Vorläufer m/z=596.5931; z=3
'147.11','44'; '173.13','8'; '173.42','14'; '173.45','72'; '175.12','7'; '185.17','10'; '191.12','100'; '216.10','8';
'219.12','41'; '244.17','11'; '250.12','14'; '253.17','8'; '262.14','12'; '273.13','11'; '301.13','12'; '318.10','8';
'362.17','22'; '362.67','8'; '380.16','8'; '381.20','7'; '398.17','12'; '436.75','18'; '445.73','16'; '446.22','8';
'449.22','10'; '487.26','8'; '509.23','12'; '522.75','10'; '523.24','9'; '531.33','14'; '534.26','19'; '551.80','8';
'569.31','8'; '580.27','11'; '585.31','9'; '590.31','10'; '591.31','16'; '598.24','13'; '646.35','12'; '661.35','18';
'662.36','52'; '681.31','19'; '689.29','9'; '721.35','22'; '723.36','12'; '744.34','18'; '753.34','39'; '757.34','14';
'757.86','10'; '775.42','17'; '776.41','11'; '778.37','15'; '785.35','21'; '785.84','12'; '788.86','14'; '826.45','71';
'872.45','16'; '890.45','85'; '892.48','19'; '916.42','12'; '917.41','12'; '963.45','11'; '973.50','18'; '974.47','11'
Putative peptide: FAGSSDDAM(+15.99)PM(+15.99)DRIDK
Assignment confidence: very likely
Lower-ranked matches: nothing close
Elemental formula: C72H114N20O29S2 | Theoretical neutral mass: 1786.7502 Da | Mass error: +4.1 ppm | Bonds covered: 6 of 15 | Species: Fusobacterium nucleatum | Measured neutral mass: 1786.757 Da
Fragment annotation:
'147.11','44' y1; '173.13','8' n/a; '173.42','14' n/a; '173.45','72' n/a; '175.12','7' n/a; '185.17','10' n/a; '191.12','100' a2; '216.10','8' AGS internal;
'219.12','41' b2; '244.17','11' n/a; '250.12','14' n/a; '253.17','8' n/a; '262.14','12' y2; '273.13','11' n/a; '301.13','12' n/a; '318.10','8' SDD internal;
'362.17','22' n/a; '362.67','8' n/a; '380.16','8' n/a; '381.20','7' n/a; '398.17','12' n/a; '436.75','18' n/a; '445.73','16' y7++; '446.22','8' n/a;
'449.22','10' n/a; '487.26','8' n/a; '509.23','12' n/a; '522.75','10' n/a; '523.24','9' n/a; '531.33','14' y4; '534.26','19' n/a; '551.80','8' n/a;
'569.31','8' n/a; '580.27','11' n/a; '585.31','9' n/a; '590.31','10' n/a; '591.31','16' n/a; '598.24','13' n/a; '646.35','12' y5; '661.35','18' n/a;
'662.36','52' n/a; '681.31','19' n/a; '689.29','9' n/a; '721.35','22' n/a; '723.36','12' n/a; '744.34','18' PM(+15.99)DRID internal; '753.34','39' y14-CH4SO++; '757.34','14' n/a;
'757.86','10' n/a; '775.42','17' n/a; '776.41','11' n/a; '778.37','15' n/a; '785.35','21' y14++; '785.84','12' n/a; '788.86','14' n/a; '826.45','71' y7-CH4SO;
'872.45','16' y7-H2O; '890.45','85' y7; '892.48','19' n/a; '916.42','12' n/a; '917.41','12' n/a; '963.45','11' n/a; '973.50','18' n/a; '974.47','11' n/a

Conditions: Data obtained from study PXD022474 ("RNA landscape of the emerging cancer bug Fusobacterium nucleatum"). Sample origin: Fusobacterium nucleatum subsp. nucleatum ATCC 23726. Proteins alkylated, acetone precipitated and trypsin digested; peptides desalted and analysed by nano LC-MS/MS on an Orbitrap Fusion with PicoView ion source. Sample details: strain: ATCC 23726. Enzyme: trypsin. Note that the data were acquired on Orbitrap Fusion with HCD fragmentation.